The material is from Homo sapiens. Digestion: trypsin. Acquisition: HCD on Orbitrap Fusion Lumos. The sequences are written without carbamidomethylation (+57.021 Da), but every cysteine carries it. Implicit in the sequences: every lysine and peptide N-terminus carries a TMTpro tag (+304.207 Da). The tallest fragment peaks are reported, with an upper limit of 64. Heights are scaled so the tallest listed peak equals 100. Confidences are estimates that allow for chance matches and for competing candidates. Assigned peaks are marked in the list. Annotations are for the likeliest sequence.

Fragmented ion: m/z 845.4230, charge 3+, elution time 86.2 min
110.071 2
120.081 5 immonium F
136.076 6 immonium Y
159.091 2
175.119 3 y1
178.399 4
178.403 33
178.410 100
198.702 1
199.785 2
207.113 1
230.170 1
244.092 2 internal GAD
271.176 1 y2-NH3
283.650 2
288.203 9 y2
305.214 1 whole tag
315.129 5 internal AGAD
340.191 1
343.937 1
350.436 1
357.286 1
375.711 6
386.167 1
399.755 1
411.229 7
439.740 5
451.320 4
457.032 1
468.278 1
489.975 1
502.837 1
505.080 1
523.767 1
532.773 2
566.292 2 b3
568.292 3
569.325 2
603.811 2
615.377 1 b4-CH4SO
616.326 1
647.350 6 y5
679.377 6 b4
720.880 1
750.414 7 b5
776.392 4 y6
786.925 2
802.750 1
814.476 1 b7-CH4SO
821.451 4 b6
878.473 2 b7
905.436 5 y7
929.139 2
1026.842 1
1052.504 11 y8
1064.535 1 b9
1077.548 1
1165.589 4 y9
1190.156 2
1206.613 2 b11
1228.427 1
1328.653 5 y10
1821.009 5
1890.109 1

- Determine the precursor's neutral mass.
  (m/z − 1.00728) × 3 = 2533.247 Da.

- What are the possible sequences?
  - M(ox)GGLAAGADAAYIFEEPFDIR - near certain

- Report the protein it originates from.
  ATP-dependent 6-phosphofructokinase, platelet type (PFKP, Q01813), residues 593 to 613.

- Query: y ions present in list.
  y1, y2, y5, y6, y7, y8, y9 and y10.